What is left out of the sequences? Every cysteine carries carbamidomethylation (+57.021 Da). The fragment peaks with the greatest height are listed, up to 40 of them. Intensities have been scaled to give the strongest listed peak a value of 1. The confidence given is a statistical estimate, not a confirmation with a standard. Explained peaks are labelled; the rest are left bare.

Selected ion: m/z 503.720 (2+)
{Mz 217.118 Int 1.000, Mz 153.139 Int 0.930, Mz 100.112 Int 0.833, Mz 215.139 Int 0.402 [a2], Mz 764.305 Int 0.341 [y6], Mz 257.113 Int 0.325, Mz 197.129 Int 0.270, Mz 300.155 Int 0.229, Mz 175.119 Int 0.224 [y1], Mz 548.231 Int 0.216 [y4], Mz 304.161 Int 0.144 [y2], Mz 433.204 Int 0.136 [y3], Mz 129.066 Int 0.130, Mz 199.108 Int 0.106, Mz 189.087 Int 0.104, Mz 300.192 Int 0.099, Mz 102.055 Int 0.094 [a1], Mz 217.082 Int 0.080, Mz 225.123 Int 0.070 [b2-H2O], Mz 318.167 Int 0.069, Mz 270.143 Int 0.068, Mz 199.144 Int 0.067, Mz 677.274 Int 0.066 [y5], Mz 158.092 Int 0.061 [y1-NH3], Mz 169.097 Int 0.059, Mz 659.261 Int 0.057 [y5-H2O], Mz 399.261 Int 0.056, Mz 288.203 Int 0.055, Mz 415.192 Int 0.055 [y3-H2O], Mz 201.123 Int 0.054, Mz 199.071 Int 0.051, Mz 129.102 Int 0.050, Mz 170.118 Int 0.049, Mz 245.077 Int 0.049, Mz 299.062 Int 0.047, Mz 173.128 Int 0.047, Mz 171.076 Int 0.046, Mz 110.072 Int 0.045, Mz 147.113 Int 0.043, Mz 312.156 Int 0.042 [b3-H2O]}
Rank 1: EISEDEER (very strong)
Formula: C39H63N11O20; Matched intensity: 28%; Bonds covered: 6 of 7; Neutral mass: 1005.425 Da

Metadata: enzyme=trypsin. For these measurements the instrument was Q Exactive and fragmentation was done by HCD.